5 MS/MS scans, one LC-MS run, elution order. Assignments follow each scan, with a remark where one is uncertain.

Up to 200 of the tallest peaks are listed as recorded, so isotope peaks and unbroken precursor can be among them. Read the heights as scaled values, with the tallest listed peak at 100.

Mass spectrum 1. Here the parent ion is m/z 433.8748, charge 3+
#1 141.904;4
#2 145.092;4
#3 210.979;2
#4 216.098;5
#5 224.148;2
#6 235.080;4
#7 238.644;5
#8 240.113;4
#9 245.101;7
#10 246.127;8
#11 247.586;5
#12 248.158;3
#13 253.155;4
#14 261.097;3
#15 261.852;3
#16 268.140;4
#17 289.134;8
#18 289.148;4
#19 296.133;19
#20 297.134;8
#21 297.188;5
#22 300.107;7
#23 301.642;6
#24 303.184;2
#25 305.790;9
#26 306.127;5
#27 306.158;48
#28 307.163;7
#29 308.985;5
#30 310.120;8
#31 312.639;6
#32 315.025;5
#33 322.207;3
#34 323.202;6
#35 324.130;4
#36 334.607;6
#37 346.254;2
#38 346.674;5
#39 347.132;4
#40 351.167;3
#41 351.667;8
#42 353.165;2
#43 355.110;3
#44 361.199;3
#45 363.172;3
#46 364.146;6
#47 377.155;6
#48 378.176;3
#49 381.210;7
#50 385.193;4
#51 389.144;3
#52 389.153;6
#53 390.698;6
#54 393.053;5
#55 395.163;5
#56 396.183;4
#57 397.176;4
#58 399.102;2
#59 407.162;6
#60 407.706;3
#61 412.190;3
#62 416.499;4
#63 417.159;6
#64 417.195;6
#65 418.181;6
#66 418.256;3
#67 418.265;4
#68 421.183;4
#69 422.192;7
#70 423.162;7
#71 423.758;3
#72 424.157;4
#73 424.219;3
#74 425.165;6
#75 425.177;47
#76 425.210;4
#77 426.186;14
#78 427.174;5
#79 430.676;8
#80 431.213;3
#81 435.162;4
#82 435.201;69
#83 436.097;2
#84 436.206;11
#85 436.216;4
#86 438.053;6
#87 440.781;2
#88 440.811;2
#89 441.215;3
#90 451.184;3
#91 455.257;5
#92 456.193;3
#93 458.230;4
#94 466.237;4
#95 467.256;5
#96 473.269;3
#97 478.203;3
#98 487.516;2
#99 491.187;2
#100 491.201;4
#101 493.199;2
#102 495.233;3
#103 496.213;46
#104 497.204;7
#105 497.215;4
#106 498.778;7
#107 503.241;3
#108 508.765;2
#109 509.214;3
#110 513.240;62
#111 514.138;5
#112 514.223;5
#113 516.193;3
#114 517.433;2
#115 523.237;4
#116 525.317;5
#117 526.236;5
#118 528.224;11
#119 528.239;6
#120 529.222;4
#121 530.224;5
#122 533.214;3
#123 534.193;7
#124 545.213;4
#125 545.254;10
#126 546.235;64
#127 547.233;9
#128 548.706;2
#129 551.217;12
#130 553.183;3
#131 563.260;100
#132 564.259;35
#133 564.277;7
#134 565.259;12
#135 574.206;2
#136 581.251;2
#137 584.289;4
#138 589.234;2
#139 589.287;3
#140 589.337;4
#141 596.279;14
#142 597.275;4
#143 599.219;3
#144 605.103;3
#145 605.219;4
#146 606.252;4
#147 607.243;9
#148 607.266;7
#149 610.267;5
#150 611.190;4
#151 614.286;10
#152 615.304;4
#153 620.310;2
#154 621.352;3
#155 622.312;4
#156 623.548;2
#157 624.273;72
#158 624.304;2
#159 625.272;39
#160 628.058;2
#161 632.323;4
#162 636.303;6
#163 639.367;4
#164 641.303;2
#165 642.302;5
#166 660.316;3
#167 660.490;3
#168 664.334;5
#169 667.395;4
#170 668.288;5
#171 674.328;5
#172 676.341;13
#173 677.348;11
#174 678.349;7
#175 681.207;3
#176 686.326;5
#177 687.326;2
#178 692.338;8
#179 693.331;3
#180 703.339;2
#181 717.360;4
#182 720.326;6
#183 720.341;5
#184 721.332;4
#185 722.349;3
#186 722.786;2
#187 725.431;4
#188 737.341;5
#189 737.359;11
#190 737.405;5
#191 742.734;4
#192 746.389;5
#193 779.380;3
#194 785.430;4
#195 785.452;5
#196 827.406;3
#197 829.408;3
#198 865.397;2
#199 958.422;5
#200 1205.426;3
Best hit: [Carbamidomethyl]-THEAQIQEMR
Reliability: 0.40
Could also be: TH[Carbamidomethyl]EAQIQEMR - 0.30; other - 0.30
Too few site-determining ions to place the modification firmly.
Peak assignments for the first candidate:
a2: 268.140
y2-NH3: 289.134
b2: 296.133
b2 iso1: 297.134
y2: 306.158
y2 iso1: 307.163
b5^2: 312.639
a3: 397.176
b3-H2O: 407.162
y3-H2O: 417.195
b3: 425.177
b4-H2O: 478.203
b4: 496.213
b4 iso1: 497.215
y4-H2O: 545.254
y4-NH3: 546.235
y4-NH3 iso1: 547.233
y4: 563.260
y4 iso1: 564.259
y4 iso2: 565.259
a5: 596.279
b5-NH3: 607.243
b5: 624.273
b5 iso1: 625.272
y5: 676.341
y5 iso1: 677.348
y5 iso2: 678.349
b6-NH3: 720.326
b6-NH3 iso1: 721.332
b6: 737.359

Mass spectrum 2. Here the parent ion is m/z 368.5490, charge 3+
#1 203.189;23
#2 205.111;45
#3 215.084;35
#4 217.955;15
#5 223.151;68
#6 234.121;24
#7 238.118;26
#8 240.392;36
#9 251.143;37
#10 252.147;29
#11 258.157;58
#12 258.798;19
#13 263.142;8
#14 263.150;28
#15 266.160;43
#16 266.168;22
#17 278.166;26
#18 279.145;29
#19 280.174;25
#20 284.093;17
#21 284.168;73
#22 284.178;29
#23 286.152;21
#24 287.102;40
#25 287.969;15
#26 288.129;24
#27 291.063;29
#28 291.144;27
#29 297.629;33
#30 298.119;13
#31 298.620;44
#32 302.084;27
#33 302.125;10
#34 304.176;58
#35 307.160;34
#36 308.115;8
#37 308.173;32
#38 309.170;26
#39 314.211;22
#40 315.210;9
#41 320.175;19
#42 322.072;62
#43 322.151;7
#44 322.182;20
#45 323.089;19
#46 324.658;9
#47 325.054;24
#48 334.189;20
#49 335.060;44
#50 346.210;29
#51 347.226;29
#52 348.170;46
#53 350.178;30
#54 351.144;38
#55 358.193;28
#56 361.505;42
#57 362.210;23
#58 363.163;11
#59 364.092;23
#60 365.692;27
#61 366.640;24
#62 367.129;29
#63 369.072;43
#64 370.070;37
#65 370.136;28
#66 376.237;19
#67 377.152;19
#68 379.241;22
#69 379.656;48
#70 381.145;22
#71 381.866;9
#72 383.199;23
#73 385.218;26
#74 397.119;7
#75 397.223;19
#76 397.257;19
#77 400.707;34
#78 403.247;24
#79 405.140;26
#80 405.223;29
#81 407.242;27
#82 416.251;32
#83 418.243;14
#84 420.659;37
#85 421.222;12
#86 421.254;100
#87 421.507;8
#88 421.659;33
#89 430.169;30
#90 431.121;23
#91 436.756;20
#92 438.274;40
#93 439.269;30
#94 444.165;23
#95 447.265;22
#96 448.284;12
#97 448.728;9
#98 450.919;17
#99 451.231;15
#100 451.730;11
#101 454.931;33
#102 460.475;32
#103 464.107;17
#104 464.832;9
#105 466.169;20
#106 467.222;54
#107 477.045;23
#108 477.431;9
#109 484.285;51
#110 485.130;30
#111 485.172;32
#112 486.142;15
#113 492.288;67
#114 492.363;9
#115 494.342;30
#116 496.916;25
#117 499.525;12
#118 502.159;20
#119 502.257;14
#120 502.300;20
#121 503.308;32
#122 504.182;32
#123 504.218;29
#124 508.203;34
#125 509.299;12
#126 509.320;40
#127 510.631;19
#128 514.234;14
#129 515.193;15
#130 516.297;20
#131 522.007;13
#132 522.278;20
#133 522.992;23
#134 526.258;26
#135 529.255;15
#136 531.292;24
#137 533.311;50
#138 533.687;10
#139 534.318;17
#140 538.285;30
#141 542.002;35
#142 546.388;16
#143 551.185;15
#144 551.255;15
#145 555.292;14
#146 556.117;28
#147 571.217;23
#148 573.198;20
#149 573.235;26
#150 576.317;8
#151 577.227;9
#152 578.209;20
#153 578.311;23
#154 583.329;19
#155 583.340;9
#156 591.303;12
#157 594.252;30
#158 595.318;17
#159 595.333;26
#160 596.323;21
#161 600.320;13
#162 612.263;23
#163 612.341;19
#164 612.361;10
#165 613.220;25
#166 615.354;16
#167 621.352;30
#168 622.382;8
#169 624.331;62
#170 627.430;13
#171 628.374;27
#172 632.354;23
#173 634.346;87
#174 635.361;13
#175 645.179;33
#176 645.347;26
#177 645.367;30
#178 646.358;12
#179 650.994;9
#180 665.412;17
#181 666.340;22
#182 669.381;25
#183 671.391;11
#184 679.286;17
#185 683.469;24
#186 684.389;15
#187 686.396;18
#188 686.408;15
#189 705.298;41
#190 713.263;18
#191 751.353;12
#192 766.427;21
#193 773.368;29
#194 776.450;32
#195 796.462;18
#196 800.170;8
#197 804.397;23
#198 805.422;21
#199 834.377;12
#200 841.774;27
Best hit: unidentified

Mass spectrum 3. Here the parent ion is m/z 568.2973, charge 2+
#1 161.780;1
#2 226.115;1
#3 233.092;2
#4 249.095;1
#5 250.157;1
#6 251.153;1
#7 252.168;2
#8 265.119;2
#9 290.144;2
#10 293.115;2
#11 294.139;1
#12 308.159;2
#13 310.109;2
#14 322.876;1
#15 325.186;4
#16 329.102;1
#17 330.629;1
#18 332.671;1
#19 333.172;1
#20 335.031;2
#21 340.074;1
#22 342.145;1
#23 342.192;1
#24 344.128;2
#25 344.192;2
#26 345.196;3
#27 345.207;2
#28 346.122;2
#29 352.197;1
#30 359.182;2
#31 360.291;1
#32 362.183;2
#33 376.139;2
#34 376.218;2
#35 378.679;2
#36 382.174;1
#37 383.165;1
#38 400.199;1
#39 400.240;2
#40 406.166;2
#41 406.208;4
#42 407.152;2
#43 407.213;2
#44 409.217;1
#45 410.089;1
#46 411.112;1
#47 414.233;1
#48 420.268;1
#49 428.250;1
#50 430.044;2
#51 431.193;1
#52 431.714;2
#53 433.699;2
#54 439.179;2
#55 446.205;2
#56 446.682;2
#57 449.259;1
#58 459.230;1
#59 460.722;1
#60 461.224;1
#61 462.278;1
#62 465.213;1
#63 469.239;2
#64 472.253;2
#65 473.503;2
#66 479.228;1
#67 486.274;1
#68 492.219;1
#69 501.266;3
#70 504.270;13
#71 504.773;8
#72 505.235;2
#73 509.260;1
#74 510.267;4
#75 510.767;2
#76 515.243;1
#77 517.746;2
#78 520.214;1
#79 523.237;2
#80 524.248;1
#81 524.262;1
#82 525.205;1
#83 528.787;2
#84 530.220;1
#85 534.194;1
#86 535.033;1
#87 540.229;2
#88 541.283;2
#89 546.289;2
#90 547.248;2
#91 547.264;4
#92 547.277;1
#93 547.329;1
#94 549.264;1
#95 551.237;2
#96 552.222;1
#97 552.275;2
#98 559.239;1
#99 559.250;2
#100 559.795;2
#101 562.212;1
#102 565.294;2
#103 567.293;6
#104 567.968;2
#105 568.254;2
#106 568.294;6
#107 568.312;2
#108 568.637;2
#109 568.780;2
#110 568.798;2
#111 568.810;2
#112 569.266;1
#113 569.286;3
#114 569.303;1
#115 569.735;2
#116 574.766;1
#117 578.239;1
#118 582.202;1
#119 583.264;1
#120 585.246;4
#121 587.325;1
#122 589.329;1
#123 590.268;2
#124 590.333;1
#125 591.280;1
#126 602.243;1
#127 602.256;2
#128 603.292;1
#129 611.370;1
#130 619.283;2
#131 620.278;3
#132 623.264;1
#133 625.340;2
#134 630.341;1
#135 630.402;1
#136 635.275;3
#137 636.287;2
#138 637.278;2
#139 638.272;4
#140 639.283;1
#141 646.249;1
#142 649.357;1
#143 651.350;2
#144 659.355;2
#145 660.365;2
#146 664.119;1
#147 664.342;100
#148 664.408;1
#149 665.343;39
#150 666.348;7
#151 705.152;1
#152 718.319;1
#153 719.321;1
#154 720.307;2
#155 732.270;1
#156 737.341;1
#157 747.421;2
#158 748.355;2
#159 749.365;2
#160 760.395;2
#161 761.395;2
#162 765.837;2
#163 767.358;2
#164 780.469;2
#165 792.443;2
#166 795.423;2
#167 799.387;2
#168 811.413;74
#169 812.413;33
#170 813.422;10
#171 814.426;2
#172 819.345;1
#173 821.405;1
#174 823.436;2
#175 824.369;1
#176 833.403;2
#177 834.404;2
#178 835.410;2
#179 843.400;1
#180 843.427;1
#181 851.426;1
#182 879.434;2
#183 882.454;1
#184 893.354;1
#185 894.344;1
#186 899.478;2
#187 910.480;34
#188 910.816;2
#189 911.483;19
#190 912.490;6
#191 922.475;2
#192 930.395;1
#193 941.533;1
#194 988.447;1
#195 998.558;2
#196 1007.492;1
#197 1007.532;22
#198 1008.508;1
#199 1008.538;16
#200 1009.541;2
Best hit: QPVFAM[Oxidation]TGLR
Reliability: 0.40
Could also be: other - 0.60
Peak assignments:
b2: 226.115
b3-NH3: 308.159
b3: 325.186
y6^2: 332.671
y7^2: 406.208
int. VFAM[Oxidation]: 465.213
b4: 472.253
y9^2: 504.270
y9^2 iso1: 504.773
y6: 664.342
y6 iso1: 665.343
y6 iso2: 666.348
y7: 811.413
y7 iso1: 812.413
y7 iso2: 813.422
y7 iso3: 814.426
y8: 910.480
y8 iso1: 911.483
y8 iso2: 912.490
y9: 1007.532
y9 iso1: 1008.538
y9 iso2: 1009.541

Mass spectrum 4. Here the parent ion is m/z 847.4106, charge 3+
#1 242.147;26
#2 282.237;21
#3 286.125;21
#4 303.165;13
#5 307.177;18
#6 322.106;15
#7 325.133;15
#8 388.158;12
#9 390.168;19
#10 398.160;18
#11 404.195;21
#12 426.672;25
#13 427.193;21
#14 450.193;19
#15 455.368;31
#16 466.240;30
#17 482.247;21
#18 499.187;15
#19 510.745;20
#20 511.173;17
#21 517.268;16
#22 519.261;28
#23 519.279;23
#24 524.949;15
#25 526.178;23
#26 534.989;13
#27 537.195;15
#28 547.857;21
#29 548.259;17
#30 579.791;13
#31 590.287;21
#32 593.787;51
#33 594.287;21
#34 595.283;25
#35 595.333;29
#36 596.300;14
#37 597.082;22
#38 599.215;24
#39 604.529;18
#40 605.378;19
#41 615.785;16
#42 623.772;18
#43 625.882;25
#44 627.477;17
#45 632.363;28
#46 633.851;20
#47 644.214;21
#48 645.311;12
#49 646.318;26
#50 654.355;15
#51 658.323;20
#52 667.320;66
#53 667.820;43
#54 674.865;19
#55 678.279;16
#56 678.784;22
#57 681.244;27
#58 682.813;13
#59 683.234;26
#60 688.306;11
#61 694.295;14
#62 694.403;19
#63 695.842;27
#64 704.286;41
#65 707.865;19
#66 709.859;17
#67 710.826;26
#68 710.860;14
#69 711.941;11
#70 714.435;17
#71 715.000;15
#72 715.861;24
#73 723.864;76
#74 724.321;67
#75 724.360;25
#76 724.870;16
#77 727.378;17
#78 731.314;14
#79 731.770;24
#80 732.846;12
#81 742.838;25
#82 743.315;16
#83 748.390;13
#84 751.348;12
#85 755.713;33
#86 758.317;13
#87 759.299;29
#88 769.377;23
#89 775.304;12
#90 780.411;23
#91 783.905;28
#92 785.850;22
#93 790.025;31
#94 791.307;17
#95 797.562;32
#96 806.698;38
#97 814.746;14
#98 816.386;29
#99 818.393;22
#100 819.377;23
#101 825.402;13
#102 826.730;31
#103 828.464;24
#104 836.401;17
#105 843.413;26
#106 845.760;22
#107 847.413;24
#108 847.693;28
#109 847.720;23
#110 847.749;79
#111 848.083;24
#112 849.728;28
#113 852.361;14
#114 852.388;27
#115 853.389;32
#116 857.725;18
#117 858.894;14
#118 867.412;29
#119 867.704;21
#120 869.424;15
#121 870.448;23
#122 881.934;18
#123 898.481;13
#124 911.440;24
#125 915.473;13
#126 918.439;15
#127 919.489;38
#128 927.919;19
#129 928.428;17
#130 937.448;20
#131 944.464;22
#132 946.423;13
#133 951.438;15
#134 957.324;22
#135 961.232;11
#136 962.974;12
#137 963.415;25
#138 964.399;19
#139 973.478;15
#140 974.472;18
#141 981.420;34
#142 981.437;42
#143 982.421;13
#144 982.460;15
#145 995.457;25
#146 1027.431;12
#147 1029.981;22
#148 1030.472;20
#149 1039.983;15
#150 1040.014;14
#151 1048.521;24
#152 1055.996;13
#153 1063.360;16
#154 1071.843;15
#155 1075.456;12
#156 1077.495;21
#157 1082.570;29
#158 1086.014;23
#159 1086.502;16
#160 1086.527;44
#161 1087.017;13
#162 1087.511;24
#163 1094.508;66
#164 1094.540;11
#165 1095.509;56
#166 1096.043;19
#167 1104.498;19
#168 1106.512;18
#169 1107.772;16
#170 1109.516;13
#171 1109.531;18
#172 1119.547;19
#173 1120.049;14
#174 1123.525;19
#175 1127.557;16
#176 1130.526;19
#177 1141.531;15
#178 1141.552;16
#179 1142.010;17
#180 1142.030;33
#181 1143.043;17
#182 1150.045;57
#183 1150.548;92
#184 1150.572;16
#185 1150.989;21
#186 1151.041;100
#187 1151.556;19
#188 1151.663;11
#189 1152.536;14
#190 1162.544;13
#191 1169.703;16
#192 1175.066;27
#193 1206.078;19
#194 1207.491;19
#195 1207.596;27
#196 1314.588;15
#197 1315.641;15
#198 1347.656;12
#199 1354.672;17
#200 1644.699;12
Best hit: LQQLFNH[Carbamidomethyl]TM[Oxidation]FILEQEEYQR
Reliability: 0.70
Could also be: other - 0.30
Peak assignments:
b2: 242.147
y3: 466.240
b9^2: 593.787
b9^2 iso1: 594.287
y4: 595.283
b10-H2O^2: 658.323
b10^2: 667.320
b10^2 iso1: 667.820
b11^2: 723.864
y5: 724.321
b11^2 iso1: 724.360
b6-NH3: 727.378
y11-NH3^2: 742.838
y11^2: 751.348
b12^2: 780.411
p^3: 847.413
y6: 852.388
y7-H2O: 963.415
y7-NH3: 964.399
b15^2: 973.478
y7: 981.420
y7 iso1: 982.421
y8-NH3: 1077.495
y16^2: 1086.014
y8: 1094.508
y8 iso1: 1095.509
y17-NH3^2: 1141.531
y17-NH3^2 iso1: 1142.030
y17^2: 1150.045
y17^2 iso1: 1150.548
y17^2 iso2: 1151.041
y9: 1207.596
y10: 1354.672

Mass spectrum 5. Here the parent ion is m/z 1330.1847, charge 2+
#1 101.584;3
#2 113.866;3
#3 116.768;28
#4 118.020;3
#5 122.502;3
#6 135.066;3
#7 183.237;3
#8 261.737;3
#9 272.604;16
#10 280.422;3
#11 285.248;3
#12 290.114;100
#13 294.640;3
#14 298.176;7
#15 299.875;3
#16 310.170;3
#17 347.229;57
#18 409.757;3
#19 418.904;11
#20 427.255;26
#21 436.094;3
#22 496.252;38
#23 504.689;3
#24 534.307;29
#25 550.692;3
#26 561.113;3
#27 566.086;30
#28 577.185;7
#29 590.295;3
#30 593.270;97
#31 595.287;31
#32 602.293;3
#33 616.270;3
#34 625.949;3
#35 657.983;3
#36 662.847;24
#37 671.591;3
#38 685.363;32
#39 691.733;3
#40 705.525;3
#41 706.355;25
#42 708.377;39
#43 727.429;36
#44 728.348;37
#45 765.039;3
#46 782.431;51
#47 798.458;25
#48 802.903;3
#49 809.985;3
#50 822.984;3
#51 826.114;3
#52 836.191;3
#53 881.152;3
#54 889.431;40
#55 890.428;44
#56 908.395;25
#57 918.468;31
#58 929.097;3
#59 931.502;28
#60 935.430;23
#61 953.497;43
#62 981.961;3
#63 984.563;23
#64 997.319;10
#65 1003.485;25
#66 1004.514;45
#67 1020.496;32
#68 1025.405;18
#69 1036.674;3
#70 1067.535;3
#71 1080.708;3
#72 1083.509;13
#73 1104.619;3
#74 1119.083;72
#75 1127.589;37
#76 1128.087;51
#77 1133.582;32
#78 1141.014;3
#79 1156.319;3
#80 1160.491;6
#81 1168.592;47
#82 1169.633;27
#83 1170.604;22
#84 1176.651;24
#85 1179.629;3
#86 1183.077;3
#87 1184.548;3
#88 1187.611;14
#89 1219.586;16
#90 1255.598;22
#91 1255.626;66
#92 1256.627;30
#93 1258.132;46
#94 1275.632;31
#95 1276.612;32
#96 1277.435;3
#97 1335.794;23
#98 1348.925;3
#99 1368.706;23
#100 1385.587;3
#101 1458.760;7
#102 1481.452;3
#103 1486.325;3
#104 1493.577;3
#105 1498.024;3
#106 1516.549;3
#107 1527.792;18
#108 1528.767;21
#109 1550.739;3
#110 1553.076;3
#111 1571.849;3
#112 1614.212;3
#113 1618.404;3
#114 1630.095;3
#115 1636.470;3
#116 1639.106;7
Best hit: [Carbamidomethyl]-YSVWIGGSILASLSTFQQMWISK
Reliability: 0.35
Could also be: other - 0.65
Peak assignments:
b2-H2O: 290.114
y3: 347.229
b4: 593.270
b5: 706.355
b8-H2O: 889.431
b8-H2O iso1: 890.428
b9: 1020.496
y8: 1067.535
b10: 1133.582
y9: 1168.592
y10: 1255.626
y10 iso1: 1256.627
y11: 1368.706

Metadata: The sample derives from Homo sapiens. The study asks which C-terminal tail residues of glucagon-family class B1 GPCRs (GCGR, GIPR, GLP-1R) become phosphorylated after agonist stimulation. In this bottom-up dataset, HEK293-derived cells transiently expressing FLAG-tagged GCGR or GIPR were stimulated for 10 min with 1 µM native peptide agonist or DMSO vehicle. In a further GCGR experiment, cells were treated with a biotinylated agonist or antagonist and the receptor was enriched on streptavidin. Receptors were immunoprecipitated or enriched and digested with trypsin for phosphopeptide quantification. The sample: strain: FreeStyle 293-F; material: cells; treatment: vehicle (DMSO); time: 10 min. Proteolysis was carried out with trypsin.